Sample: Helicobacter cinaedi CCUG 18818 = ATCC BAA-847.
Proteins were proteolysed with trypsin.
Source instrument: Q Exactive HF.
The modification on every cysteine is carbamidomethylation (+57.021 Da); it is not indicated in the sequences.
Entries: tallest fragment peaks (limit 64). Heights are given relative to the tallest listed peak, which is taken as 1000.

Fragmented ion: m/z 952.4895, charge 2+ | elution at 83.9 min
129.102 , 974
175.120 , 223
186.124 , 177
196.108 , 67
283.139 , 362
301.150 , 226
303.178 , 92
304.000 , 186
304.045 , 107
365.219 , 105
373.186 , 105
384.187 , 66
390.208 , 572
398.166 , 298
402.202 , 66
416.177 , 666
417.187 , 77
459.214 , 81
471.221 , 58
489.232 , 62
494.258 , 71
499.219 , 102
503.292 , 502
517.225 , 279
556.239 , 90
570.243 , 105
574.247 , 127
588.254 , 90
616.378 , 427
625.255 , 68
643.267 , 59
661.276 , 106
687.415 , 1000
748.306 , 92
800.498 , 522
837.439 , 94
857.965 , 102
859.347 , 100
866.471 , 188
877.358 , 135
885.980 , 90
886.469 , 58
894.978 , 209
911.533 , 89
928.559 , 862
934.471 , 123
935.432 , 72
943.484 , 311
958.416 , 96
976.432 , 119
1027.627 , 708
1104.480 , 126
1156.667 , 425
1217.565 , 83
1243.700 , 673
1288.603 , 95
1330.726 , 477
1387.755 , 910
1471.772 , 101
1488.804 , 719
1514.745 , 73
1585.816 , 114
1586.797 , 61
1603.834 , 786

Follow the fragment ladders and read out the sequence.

The neutral mass of the precursor (m/z 952.4895, 2+) is 1902.964 Da.

y ladder, read from the C-terminal end, beginning with water plus a proton (19.018):
y1 175.120: +156.102 = R
y2 303.178: +128.058 = Q
y3 390.208: +87.030 = S
y4 503.292: +113.084 = L/I
y5 616.378: +113.086 = L/I
y6 687.415: +71.037 = A
y7 800.498: +113.083 = L/I
y8 928.559: +128.061 = Q
y9 1027.627: +99.068 = V
y10 1156.667: +129.040 = E
y11 1243.700: +87.033 = S
y12 1330.726: +87.026 = S
y13 1387.755: +57.029 = G
y14 1488.804: +101.049 = T
y15 1603.834: +115.030 = D
Mass difference, last y ion to MH+: 300.14 = a gap that fits H + Y, or N + W (order open)

The b ladder begins at 1.007 (a proton) and is read from the N-terminus:
b? 301.150: +300.143 = a gap, left open
b? 416.177: +115.027 = D
b? 517.225: +101.048 = T
b? 574.247: +57.022 = G
b? 661.276: +87.029 = S
b? 748.306: +87.030 = S
b? 877.358: +129.052 = E
b? 976.432: +99.074 = V
b? 1104.480: +128.048 = Q
b? 1217.565: +113.085 = L/I
b? 1288.603: +71.038 = A

The steps fix [300.143]DTGSSEVQLALLSQR, where a mass stands for residues that they leave open. L = Leu or Ile.

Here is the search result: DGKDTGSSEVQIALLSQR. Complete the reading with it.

DGK accounts for the 300.143 gap (calc. 300.143).
The whole peptide comes to 1902.965 Da, against 1902.964 measured.

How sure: confident, 99%
Fragment ions:
175.120 y1
186.124 int GK
283.139 b3-H2O
301.150 b3
303.178 y2
373.186 y3-NH3
390.208 y3
398.166 b4-H2O
416.177 b4
489.232 a5
499.219 b5-H2O
503.292 y4
517.225 b5
556.239 b6-H2O
574.247 b6
616.378 y5
643.267 b7-H2O
661.276 b7
687.415 y6
748.306 b8
800.498 y7
859.347 b9-H2O
866.471 y16 2+
877.358 b9
885.980 y17-H2O 2+
886.469 y17-NH3 2+
894.978 y17 2+
911.533 y8-NH3
928.559 y8
943.484 precursor-H2O 2+
958.416 b10-H2O
976.432 b10
1027.627 y9
1104.480 b11
1156.667 y10
1217.565 b12
1243.700 y11
1288.603 b13
1330.726 y12
1387.755 y13
1471.772 y14-NH3
1488.804 y14
1585.816 y15-H2O
1586.797 y15-NH3
1603.834 y15